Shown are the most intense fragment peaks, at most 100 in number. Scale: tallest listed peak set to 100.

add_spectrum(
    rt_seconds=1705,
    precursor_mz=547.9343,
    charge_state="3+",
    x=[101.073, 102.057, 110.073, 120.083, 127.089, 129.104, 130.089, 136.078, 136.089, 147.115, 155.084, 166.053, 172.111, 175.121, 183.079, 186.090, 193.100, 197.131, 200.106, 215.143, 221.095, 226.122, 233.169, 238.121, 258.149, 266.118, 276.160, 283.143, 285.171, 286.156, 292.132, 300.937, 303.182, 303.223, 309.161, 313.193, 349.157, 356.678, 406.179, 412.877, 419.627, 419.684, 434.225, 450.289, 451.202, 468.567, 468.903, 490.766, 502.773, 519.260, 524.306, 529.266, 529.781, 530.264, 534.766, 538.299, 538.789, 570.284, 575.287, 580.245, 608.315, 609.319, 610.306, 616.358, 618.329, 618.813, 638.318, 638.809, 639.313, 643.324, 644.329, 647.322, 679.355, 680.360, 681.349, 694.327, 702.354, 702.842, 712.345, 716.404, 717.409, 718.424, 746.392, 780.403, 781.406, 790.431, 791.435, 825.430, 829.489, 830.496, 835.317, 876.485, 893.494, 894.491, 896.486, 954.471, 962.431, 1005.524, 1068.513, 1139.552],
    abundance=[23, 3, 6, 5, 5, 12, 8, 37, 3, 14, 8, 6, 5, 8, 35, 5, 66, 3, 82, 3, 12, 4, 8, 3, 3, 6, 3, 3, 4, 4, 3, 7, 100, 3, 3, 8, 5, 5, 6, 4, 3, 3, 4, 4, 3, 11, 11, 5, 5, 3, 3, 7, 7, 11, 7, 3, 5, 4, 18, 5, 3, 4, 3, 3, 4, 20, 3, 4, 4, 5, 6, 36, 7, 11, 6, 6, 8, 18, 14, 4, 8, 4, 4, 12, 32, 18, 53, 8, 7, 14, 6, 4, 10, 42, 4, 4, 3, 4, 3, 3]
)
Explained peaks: a2+ (193.10), immonium Y (136.08), y12++ (647.32), immonium Q (101.07), y11++ (618.81), y5+ (575.29), y13-NH3++ (702.84), y6+ (712.35), y1+ (147.12), y1-H2O+ (129.10), b2+ (221.10), y7+ (825.43), y1-NH3+ (130.09), y13-H2O++ (702.35), y9++ (534.77), immonium H (110.07), y6-H2O+ (694.33), b4+ (406.18), b3+ (349.16), y6++ (356.68), y8+ (954.47), y12-NH3++ M+1 (639.31), y10++ (570.28), internal-GPA (226.12), y12-NH3++ (638.81), y2+ (276.16), immonium E (102.06), y9+ (1068.51), y10+ (1139.55), y11-NH3++ (610.31), internal-QGP (283.14), y2-H2O+ (258.15), y12-H2O++ (638.32)
Assignment: GYQGPANELHGNQEK (0.99)
Modifications: none
Monoisotopic mass: 1640.7543 Da
Precursor error: +16.3 ppm
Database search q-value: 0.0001
Taxon: Brochothrix thermosphacta
Measured neutral mass: 1640.781 Da
Probable co-eluting peptide: AQLTAM[Oxidation]NTVK [z=2] - b2+ (200.11), b3+ (313.19), y5+ (608.32), y6+ (679.36), y7+ (780.40), y8+ (893.49)

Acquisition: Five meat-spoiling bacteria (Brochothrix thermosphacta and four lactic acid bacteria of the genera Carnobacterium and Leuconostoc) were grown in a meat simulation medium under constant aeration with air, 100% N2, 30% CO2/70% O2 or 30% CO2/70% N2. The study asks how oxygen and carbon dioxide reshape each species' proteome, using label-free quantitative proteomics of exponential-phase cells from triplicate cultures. Proteolysis was carried out with trypsin. Note that the data were acquired on Q Exactive HF-X with HCD fragmentation.